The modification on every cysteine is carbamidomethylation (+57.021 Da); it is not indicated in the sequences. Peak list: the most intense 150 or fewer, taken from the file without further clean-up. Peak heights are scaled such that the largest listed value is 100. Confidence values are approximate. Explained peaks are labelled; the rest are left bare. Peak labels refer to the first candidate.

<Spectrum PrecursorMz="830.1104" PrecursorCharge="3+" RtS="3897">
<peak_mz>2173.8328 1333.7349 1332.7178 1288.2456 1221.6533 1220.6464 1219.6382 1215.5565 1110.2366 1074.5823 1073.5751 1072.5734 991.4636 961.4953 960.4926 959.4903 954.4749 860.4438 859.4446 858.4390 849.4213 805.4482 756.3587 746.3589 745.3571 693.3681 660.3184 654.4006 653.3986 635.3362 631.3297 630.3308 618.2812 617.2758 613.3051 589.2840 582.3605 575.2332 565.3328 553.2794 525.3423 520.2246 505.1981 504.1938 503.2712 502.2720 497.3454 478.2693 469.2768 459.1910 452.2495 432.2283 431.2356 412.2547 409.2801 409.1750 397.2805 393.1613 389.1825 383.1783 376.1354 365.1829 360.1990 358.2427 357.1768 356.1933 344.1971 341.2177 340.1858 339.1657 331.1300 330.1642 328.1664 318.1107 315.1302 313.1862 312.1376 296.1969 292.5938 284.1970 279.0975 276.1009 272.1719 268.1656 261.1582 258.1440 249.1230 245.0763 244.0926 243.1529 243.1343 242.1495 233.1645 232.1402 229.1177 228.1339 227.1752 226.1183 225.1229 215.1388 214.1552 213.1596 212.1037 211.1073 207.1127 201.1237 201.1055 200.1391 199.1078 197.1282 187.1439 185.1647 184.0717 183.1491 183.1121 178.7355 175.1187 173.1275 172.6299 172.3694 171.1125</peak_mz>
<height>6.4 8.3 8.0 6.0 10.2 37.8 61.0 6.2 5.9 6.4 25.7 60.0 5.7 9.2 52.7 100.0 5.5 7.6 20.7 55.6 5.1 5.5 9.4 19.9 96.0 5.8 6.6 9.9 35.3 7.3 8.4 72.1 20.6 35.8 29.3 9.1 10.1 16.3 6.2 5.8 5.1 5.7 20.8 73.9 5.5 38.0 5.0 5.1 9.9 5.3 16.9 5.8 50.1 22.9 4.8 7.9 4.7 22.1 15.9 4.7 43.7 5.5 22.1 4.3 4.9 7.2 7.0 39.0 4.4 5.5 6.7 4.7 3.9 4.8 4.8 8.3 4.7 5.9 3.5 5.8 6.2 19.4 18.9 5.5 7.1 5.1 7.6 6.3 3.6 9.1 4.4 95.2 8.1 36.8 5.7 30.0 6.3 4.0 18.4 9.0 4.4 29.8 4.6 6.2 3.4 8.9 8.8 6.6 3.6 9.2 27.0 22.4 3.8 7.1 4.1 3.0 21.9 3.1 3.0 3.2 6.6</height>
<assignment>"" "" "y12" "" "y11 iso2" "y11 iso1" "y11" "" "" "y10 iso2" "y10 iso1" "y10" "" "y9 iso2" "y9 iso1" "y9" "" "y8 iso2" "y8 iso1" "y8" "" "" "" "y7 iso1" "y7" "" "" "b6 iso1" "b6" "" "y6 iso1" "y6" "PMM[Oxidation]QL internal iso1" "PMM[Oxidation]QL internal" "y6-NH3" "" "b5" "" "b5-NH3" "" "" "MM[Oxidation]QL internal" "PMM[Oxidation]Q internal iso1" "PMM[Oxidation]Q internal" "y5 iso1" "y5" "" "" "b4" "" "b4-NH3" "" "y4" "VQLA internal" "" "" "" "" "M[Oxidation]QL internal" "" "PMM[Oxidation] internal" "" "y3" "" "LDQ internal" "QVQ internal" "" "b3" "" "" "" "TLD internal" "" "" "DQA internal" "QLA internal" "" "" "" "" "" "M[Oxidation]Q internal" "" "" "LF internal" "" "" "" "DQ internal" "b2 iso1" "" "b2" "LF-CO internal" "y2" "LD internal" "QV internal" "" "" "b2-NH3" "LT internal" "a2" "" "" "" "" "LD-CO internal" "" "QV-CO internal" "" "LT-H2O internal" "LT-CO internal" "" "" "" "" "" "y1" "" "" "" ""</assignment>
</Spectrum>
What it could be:
#1 LQVQLAPMM[Oxidation]QLFLTLDQAAQGR	tentative, 50%
#2 LQVQLAPM[Oxidation]MQLFLTLDQAAQGR	tentative, 50%
Observed mass: 2487.309 Da

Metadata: The peptides come from proteins digested with trypsin. Acquired on Q Exactive with HCD.